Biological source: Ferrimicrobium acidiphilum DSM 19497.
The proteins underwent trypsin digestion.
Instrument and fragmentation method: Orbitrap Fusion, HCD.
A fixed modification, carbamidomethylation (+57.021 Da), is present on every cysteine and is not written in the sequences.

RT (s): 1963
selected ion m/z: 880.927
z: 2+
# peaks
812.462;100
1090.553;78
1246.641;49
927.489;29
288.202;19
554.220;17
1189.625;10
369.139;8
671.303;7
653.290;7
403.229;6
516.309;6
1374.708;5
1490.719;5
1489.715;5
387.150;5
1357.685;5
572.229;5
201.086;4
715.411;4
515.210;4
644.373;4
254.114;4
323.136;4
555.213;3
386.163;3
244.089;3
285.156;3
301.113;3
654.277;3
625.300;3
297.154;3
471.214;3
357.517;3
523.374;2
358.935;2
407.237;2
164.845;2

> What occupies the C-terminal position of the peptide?
R = arginine.

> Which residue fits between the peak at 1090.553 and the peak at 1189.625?
Between the peaks lies a gap of 99.072, matching valine (V), for which the residue mass is 99.068.

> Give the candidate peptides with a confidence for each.
EAADQGVYDPAQLDIR 0.99

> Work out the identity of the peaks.
812.462 y7 | 1090.553 y9 | 1246.641 y11 | 927.489 y8 | 288.202 y2 | 554.220 b6-H2O | 1189.625 y10 | 369.139 b4-H2O | 671.303 b7 | 653.290 b7-H2O | 403.229 y3 | 516.309 y4 | 1374.708 y12 | 1490.719 y13 13C | 1489.715 y13 | 387.150 b4 | 1357.685 y12-NH3 | 572.229 b6 | 201.086 b2 | 715.411 y6 | 515.210 b5 | 644.373 y5 | 254.114 b3-H2O | 555.213 b6-NH3 | 285.156 internal QGV | 301.113 internal DQG | 654.277 b7-NH3 | 297.154 internal PAQ

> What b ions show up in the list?
b2, b4, b5, b6 and b7.

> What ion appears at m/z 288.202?
Identity of m/z 288.202: y2 - the last 2 residues (IR), charge 1+.

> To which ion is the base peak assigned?
What appears at m/z 812.462 is y7, namely the last 7 residues (PAQLDIR), charge 1+.

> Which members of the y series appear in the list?
y2, y3, y4, y5, y6, y7, y8, y9, y10, y11, y12 and y13.